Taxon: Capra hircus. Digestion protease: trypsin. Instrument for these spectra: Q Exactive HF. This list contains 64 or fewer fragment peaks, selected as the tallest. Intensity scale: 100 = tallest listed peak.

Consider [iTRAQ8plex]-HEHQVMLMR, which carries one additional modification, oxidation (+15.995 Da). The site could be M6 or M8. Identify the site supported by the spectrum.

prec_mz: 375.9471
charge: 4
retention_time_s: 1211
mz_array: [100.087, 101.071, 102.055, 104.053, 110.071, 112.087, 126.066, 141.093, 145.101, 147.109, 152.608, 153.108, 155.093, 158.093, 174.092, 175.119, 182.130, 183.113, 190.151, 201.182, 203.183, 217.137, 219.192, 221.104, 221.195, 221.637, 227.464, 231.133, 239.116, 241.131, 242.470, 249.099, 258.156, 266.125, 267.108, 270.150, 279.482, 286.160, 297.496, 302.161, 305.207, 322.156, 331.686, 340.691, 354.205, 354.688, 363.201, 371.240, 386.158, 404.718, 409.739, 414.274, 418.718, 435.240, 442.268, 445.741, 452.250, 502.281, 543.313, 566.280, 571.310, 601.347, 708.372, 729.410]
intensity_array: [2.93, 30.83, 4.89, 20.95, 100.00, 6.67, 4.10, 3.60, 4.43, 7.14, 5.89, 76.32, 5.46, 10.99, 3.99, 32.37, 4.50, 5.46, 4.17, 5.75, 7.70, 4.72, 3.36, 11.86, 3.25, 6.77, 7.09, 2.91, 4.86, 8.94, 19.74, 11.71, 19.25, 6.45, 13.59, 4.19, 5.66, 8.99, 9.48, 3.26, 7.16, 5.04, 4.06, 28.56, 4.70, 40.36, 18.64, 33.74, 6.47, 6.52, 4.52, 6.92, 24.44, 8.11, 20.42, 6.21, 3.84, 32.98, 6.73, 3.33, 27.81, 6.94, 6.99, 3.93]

The site is M8: [iTRAQ8plex]-HEHQVMLM[Oxidation]R. The signal assigned to y2 at 322.156 and y3 at 435.240 is compatible with M8 and not with M6.

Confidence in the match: 95%
Labelled peaks:
110.071,H immonium
354.688,b3++
371.240,y3-CH4SO
502.281,y4-CH4SO
175.119,y1
101.071,Q immonium
571.310,b2
418.718,b4++
104.053,M immonium
442.268,b1
258.156,y2-CH4SO
267.108,internal EH
249.099,internal EH-H2O
158.093,y1-NH3
286.160,b2++
435.240,y3
708.372,b3
601.347,y5-CH4SO
414.274,a1
221.637,b1++
543.313,a2
112.087,R-NH3 immonium
266.125,internal HQ
279.482,b4+++
322.156,y2
102.055,E immonium
729.410,y6-CH4SO
566.280,y4